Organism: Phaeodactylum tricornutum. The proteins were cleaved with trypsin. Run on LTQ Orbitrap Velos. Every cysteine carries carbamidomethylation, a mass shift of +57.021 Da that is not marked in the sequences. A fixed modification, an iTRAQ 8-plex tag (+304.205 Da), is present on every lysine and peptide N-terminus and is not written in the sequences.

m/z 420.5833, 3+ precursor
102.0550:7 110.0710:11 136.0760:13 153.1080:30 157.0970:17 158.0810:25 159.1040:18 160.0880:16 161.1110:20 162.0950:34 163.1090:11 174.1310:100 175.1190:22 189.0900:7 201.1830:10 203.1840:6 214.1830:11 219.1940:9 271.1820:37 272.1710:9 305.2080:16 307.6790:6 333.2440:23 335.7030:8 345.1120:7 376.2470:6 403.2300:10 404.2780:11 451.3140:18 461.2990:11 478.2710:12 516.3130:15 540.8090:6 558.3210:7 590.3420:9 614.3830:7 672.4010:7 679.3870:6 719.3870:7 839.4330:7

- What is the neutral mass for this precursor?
  Subtract 1.00728 from the m/z and multiply the result by 3: 1258.728 Da.

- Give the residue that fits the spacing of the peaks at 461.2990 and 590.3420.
  Delta = 129.0430; match: glutamate (E) (residue mass 129.0426).

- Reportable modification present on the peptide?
  The answer is no.

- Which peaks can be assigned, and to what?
  imm(E) at 102.0550, y(1) at 175.1190, y(4)²⁺ at 271.1820, y(2) at 272.1710, y(5)²⁺ at 335.7030, b(1) at 404.2780, b(2) at 461.2990, b(3) at 590.3420, b(4) at 719.3870, y(7)-NH3 at 839.4330

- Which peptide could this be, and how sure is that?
  VGEELRPR (99%)

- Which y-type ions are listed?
  y1, y2, y4 and y5.